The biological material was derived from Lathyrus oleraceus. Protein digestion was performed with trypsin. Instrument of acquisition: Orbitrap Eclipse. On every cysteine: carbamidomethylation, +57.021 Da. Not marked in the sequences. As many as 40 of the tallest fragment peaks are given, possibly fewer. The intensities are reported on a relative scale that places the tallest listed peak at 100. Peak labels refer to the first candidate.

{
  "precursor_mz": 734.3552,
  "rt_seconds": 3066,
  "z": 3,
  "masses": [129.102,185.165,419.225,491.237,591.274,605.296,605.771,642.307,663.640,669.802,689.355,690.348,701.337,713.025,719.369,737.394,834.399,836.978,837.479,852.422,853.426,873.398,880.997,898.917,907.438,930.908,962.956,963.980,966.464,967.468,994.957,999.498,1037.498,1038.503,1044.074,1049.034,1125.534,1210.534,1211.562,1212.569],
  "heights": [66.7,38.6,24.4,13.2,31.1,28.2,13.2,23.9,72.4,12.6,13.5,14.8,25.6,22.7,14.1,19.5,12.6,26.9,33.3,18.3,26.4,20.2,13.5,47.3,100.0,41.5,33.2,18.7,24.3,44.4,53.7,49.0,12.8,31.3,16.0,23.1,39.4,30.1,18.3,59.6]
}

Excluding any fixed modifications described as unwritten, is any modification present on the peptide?
Yes. To report: oxidation on M6 and deamidation on N16.

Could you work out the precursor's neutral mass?
Subtract 1.00728 from the m/z and multiply the result by 3: 2200.044 Da.

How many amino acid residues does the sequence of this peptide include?
Residues: 21.

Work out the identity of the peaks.
y19³⁺	663.64
y1-H2O	129.10
y19²⁺	994.96
y18²⁺	930.91
a2	185.17
y19-CH4SO²⁺	962.96
y7	591.27
y13	1210.53
y20³⁺	701.34
y5	419.23
parent-CH4SO³⁺	713.03
y17²⁺	873.40
y8	719.37
y10²⁺	491.24
y13²⁺	605.77
y14²⁺	669.80
y9	834.40

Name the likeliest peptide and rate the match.
VIKDFM(+15.99)IQGGDFDKGN(+0.98)GTGGK
Probability correct: 0.98
Other candidates: none found